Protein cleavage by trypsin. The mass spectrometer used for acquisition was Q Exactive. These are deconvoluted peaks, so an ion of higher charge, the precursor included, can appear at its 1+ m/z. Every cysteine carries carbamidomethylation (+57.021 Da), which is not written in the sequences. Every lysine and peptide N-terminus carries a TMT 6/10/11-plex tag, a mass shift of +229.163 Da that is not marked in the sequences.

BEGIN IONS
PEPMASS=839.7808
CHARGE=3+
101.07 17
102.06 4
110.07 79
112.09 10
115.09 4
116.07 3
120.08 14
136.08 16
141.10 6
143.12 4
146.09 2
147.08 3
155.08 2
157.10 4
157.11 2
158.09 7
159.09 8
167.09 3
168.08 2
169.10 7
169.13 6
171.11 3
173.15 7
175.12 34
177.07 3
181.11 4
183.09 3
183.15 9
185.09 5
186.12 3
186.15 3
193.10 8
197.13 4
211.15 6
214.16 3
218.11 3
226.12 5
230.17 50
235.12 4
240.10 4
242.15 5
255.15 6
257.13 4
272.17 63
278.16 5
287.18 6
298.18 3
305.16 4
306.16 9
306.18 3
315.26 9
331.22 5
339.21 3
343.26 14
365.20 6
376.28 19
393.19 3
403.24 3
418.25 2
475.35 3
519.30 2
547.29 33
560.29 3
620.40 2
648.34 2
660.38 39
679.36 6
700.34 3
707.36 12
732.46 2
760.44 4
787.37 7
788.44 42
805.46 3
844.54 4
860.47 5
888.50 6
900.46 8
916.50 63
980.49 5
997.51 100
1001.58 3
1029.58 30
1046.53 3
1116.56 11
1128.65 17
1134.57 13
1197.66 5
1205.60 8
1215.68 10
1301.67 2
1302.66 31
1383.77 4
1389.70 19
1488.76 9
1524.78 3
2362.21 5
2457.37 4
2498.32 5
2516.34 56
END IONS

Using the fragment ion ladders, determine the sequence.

Since the precursor at m/z 839.7808 has charge 3+, its neutral mass is 2516.321 Da.

The y-ion series, read from the C-terminus, with a start of 19.018 (water plus a proton):
y1 175.12: +156.10 = R
y? 700.34: +525.22 = a gap (residues unknown)
y? 787.37: +87.03 = S
y? 900.46: +113.09 = L/I
y? 997.51: +97.05 = P
y? 1134.57: +137.06 = H
y? 1205.60: +71.03 = A
y? 1302.66: +97.06 = P
y? 1389.70: +87.04 = S
y? 1488.76: +99.06 = V
The gap from the last y ion to the whole peptide (MH+) is 1028.57, which corresponds to a gap (residues unknown)

b series (read from the N-terminus; start 1.007, a proton):
b1 331.22: +330.21 = T with the terminal +229.16
b2 418.25: +87.03 = S
b3 547.29: +129.04 = E
b4 660.38: +113.09 = L/I
b5 788.44: +128.06 = Q
b6 916.50: +128.06 = Q
b7 1029.58: +113.08 = L/I
b8 1128.65: +99.07 = V
b9 1215.68: +87.03 = S
b11 1383.77: +168.09 = a gap, perhaps A + P

The steps fix TSELQQLVSPAHPLS{525.22}R, where a mass stands for residues that they leave open. L is written for L/I.

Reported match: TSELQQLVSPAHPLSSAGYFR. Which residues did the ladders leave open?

The gap of 525.22 is SAGYF, calculated 525.222.
Whole peptide: calculated 2516.323 Da, measured 2516.321.

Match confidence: very high
Peak assignments: 101.07 (imm Q), 102.06 (imm E), 110.07 (imm H), 112.09 (imm R-NH3), 120.08 (imm F), 136.08 (imm Y), 141.10 (internal PA-CO), 157.10 (internal SP-CO), 157.11 (y1-H2O), 158.09 (y1-NH3), 169.10 (internal PA), 175.12 (y1), 183.15 (internal PL-CO), 185.09 (internal SP), 211.15 (internal PL), 214.16 (internal LQ-CO), 230.17 (whole tag), 235.12 (internal HP), 242.15 (internal LQ), 257.13 (internal QQ), 298.18 (internal PLS), 305.16 (y2-NH3), 306.16 (internal PAH), 331.22 (b1), 393.19 (internal SPAH), 418.25 (b2), 519.30 (a3), 547.29 (b3), 660.38 (b4), 700.34 (y6), 760.44 (a5), 787.37 (y7), 788.44 (b5), 888.50 (a6), 900.46 (y8), 916.50 (b6), 980.49 (y9-NH3), 997.51 (y9), 1001.58 (a7), 1029.58 (b7), 1116.56 (y10-H2O), 1128.65 (b8), 1134.57 (y10), 1197.66 (b9-H2O), 1205.60 (y11), 1215.68 (b9), 1302.66 (y12), 1383.77 (b11), 1389.70 (y13), 1488.76 (y14)